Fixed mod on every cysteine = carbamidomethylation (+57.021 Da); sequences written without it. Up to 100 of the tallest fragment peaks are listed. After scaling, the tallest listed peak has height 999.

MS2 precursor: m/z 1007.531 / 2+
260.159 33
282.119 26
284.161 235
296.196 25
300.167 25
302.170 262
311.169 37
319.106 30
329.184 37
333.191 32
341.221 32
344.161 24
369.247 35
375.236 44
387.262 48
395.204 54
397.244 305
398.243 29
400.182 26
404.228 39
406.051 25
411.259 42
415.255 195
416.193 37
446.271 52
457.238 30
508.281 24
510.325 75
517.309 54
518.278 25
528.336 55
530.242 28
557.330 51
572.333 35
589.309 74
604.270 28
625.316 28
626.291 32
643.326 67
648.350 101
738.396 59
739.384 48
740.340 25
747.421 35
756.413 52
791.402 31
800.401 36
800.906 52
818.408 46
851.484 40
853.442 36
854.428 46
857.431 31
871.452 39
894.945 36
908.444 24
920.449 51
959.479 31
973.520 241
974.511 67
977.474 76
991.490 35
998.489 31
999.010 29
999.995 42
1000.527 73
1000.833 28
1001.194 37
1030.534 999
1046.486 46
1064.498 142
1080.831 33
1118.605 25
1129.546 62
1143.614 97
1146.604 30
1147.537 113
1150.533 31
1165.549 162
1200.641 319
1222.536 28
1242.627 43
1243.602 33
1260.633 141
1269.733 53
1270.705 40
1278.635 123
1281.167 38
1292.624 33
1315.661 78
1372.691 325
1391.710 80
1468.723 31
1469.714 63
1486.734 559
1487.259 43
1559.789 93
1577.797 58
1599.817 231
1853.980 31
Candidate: TVTIINGDGIGPEVMAATVR - 99%
Modified residues: none | Chemical formula: C86H148N24O29S | Calculated mass: 2013.0565 Da | Intensity explained: 58% | Cleavages seen: 14 of 19 | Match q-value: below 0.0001
Peaks accounted for:
ion	m/z
y3	375.236
y4	446.271
y5	517.309
y6	648.350
y7	747.421
y9	973.520
y10	1030.534
y11	1143.614
y12	1200.641
y13	1315.661
y14	1372.691
y15	1486.734
y16	1599.817
b3	302.170
b4	415.255
b5	528.336
b9	871.452
y15-H2O	1468.723
y15-NH3	1469.714
y16-H2O++	791.402
b3-H2O	284.161
b4-H2O	397.244
b5-H2O	510.325
b9-H2O	853.442
b9-NH3	854.428
a4	387.262
precursor-NH3++	999.010
int(IIN)	341.221
int(IING)	398.243
int(INGD)	400.182

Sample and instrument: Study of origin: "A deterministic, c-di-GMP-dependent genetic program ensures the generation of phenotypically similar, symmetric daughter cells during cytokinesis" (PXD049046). The sample analysed here came from Myxococcus xanthus. Recorded for this sample: material: cells; treatment: biotin 100 µM and cephalexin 35 µg/ml; time: 4 h; medium: 1% CTT liquid medium; extract: streptavidin enrichment of biotinylated proteins, on-bead tryptic digest. The sample was digested using trypsin. Spectra were acquired by HCD fragmentation; the instrument was Orbitrap Exploris 480.